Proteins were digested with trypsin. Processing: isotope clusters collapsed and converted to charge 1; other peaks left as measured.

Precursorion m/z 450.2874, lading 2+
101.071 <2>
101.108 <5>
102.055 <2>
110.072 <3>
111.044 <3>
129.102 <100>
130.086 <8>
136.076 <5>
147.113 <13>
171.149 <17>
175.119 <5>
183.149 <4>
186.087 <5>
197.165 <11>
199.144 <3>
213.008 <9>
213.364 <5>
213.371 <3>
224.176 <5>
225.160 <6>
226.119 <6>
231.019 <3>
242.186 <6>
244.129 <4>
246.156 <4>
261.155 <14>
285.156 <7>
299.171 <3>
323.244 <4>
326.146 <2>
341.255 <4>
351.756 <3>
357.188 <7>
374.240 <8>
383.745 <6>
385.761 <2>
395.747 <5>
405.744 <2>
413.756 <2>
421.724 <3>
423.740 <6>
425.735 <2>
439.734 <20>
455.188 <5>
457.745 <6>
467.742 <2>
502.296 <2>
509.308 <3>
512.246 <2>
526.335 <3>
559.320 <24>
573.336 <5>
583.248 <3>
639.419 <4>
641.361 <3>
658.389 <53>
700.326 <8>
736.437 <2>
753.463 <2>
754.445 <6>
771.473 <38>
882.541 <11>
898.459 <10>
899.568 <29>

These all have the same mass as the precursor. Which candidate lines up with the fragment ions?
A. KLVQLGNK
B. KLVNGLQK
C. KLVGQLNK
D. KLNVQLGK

KLVGQLNK, choice C. Matched b and y ions per candidate: 9 for A, 7 for B, 12 for C and 5 for D.

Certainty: 99%
What each peak is:
- Imm-Q, 101.07
- a1, 101.11
- y1-H2O, 129.10
- y1-NH3, 130.09
- y1, 147.11
- b2-H2O, 224.18
- b2-NH3, 225.16
- b2, 242.19
- y2-NH3, 244.13
- y2, 261.16
- internal VGQ, 285.16
- internal GQL, 299.17
- b3-H2O, 323.24
- b3, 341.26
- y3, 374.24
- y4, 502.30
- b5-NH3, 509.31
- b5, 526.34
- y5, 559.32
- b6, 639.42
- y6-NH3, 641.36
- y6, 658.39
- b7-NH3, 736.44
- b7, 753.46
- y7-NH3, 754.45
- y7, 771.47
- precursor, 899.57